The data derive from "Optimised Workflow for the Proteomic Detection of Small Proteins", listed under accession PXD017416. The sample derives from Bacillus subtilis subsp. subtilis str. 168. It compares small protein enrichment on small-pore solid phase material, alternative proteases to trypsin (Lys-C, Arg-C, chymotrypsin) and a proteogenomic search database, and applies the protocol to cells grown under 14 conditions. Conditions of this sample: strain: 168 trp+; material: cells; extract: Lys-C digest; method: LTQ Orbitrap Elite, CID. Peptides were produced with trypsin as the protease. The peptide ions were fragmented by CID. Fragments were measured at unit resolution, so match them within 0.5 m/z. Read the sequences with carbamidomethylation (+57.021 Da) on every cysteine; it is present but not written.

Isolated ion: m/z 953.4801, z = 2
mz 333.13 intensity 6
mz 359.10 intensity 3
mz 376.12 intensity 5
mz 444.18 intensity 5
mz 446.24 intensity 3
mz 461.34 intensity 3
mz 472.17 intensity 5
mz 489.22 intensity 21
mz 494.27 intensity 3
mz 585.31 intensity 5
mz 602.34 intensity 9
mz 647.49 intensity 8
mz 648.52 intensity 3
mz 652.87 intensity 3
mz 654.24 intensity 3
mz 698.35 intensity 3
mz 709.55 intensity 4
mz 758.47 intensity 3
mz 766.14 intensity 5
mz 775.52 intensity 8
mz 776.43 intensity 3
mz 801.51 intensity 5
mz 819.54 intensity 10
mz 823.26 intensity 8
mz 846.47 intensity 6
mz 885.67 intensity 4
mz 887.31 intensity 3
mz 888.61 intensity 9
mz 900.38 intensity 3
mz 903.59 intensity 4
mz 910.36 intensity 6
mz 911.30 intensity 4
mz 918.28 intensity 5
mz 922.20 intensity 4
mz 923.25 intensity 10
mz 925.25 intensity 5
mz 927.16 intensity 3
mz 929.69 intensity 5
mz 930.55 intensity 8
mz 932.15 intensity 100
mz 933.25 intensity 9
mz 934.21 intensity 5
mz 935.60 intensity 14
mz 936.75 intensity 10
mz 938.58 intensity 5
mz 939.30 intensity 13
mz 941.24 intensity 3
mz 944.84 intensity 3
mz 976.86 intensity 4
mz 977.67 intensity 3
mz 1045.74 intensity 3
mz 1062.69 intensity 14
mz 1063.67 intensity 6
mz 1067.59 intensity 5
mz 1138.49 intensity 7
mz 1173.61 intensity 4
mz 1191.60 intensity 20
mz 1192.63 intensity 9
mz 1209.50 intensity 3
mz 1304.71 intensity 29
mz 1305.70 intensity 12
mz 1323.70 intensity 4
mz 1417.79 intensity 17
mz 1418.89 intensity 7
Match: (carb)-SMNIILEDTAQGTRWK [80%]
Fragment assignments: 333.13 y2, 647.49 y5, 775.52 y6, 846.47 y7, 1062.69 y9, 1191.60 y10, 1304.71 y11, 652.87 y11 2+, 766.14 y13 2+, 823.26 y14 2+, 888.61 y15 2+, 376.12 b3, 602.34 b5, 758.47 y6-NH3, 930.55 y8-NH3, 1173.61 y10-H2O, 359.10 b3-NH3, 585.31 b5-NH3, 698.35 b6-NH3, 461.34 a4, 489.22 b4 or y3, 1417.79 y12 or b13, 648.52 y5 isotope, 776.43 y6 isotope, 1063.67 y9 isotope, 1192.63 y10 isotope, 1305.70 y11 isotope